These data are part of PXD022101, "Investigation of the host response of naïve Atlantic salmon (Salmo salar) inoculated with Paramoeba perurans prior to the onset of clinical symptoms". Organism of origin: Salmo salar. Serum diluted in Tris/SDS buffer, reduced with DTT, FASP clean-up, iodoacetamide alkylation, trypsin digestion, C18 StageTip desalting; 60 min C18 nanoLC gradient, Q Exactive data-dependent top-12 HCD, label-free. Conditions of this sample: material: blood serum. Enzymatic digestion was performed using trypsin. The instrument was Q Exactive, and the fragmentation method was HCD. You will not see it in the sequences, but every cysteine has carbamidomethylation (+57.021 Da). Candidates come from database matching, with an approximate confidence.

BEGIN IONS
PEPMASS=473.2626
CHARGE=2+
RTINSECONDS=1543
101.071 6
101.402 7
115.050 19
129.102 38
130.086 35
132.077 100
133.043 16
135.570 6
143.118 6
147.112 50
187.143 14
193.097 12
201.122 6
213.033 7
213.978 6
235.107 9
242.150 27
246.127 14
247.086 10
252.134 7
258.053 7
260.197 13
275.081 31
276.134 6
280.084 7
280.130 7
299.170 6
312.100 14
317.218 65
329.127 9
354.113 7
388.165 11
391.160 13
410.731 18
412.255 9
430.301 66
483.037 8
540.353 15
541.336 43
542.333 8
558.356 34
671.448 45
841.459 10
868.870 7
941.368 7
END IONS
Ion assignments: y1 +K 147.11 | y2 +L 260.20 | y3 +G 317.22 | y4 +I 430.30 | y5 +Q 558.36 | y6 +L 671.45 | b2 +NC 275.08 | b3 +L 388.17 | y1-18 129.10 | y1-17 130.09 | y5-17 541.34 | b2-17 258.05 | a2 247.09 | int LQ 242.15 | int QIG 299.17 | int LQIG 412.26 | immonium Q 101.07 | immonium C(cam) 133.04
Peptide call: NCLQIGLK
Probability correct: 99%
Runners-up: -
Modifications: only the fixed ones; Mass error: -0.7 ppm; Matched intensity: 60%; Bond coverage: 6 of 7; From protein: Complement component C8 beta chain (c8b, A0A1S3R506); Precursor neutral mass: 944.511 Da